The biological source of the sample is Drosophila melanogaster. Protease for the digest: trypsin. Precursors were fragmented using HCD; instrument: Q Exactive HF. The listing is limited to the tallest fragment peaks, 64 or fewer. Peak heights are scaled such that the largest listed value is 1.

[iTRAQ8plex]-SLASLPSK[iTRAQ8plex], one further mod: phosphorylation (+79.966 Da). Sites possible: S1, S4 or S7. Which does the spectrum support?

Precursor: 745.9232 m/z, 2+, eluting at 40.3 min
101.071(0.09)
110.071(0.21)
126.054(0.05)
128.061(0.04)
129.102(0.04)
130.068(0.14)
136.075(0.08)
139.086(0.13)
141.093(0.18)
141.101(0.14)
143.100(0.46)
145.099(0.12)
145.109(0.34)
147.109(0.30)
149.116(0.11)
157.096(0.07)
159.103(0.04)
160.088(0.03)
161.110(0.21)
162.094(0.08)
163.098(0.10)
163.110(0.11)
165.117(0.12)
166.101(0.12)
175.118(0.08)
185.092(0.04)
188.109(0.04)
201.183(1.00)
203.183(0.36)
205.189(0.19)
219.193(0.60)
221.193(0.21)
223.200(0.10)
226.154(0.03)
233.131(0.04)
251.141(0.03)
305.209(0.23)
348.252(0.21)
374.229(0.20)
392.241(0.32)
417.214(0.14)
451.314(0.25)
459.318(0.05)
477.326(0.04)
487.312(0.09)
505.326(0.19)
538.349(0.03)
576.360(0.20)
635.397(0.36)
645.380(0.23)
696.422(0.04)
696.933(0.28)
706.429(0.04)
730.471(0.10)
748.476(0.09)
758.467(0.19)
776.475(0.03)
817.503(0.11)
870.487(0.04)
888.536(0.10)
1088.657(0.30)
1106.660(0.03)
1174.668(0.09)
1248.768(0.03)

The observation of b1 at 392.241, b2 at 505.326 and b3 at 576.360 is consistent with S4 and inconsistent with S1. Checked against y2 at 538.349, y3 at 635.397 and y4 at 748.476: S4 fits, no fit for S7. Modification site S4, peptide [iTRAQ8plex]-SLAS[Phospho]LPSK[iTRAQ8plex].

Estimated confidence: very strong, 99%
Ion assignments: 305.21 [tag ion], 392.24 [b1], 451.31 [y1], 477.33 [a2], 487.31 [b2-H2O], 505.33 [b2], 538.35 [y2], 576.36 [b3], 635.40 [y3], 645.38 [b4-H3PO4], 696.93 [parent-H3PO4++], 730.47 [y4-H2O], 748.48 [y4], 758.47 [b5-H3PO4], 817.50 [y5-H3PO4], 888.54 [y6-H3PO4]